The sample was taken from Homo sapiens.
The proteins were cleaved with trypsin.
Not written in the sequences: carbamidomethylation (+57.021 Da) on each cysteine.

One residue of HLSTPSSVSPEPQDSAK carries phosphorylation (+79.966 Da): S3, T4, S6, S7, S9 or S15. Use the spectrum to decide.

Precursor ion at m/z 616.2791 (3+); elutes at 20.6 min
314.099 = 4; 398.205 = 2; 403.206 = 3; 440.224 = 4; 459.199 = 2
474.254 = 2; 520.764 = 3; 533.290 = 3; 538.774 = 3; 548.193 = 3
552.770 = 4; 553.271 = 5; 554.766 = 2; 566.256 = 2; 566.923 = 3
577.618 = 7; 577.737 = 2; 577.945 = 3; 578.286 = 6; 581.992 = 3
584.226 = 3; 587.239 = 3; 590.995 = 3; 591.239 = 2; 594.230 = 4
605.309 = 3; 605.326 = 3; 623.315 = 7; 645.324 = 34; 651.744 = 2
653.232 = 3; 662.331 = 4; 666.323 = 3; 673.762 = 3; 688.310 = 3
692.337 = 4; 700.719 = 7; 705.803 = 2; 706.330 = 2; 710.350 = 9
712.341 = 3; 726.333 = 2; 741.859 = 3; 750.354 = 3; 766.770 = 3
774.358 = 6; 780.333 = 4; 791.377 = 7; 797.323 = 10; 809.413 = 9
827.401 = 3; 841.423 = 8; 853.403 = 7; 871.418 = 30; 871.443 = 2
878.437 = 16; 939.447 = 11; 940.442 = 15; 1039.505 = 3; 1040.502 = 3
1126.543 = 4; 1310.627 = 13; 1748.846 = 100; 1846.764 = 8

The site is S9: HLSTPSSVS[Phospho]PEPQDSAK. A modification at S9 accounts for b7 at 710.350 and b8 at 809.413, whereas one at S7 does not. The assignment to S9 agrees with b6 at 623.315, b7 at 710.350 and b8 at 809.413, while the assignment to S6 does not. S9, not T4, is consistent with b6 at 623.315, b7 at 710.350 and b8 at 809.413.

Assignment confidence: confident
Fragment assignments: 552.770 [b11-H3PO4(2+)], 553.271 [b11-H3PO4(2+) 13C], 605.309 [b6-H2O], 623.315 [b6], 645.324 [y6], 692.337 [b7-H2O], 705.803 [b13-NH3(2+)], 706.330 [y14-H3PO4(2+)], 710.350 [b7], 774.358 [y7], 809.413 [b8], 853.403 [y8-H2O], 871.418 [y8], 878.437 [b9-H3PO4], 940.442 [y9-H3PO4], 1039.505 [y10-H3PO4], 1040.502 [y10-H3PO4 13C], 1126.543 [y11-H3PO4], 1310.627 [y13-H3PO4]